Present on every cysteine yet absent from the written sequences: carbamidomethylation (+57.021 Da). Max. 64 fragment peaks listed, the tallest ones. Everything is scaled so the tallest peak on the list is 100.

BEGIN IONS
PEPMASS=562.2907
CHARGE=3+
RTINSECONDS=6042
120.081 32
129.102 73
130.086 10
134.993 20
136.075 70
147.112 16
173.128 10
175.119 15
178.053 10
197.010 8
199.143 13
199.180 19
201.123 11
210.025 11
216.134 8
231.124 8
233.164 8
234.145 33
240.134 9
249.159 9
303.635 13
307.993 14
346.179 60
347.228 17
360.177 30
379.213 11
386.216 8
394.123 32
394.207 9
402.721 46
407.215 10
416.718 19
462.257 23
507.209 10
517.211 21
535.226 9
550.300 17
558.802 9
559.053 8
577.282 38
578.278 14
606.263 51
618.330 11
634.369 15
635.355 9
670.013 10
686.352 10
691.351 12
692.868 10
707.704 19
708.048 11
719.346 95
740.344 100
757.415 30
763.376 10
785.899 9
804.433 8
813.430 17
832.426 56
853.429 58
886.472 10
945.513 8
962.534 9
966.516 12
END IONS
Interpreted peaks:
147.112 → y1
234.145 → y2
347.228 → y3
462.257 → y4
577.282 → y5
740.344 → y6
853.429 → y7
966.516 → y8
535.226 → b5
606.263 → b6
303.635 → b6++
719.346 → b7
360.177 → b7++
832.426 → b8
416.718 → b8++
945.513 → b9
129.102 → y1-H2O
130.086 → y1-NH3
216.134 → y2-H2O
517.211 → b5-H2O
691.351 → a7
804.433 → a8
173.128 → internal LS-CO
201.123 → internal LS
394.123 → internal YDD
507.209 → internal IYDD
136.075 → imm. Y
Top candidate: DN[-17.0265]GKHALIIYDDLSK
Est. probability: 0.70

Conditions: The study covers Homo sapiens and Mus musculus. The protease here was trypsin. Instrument for these spectra: Q Exactive.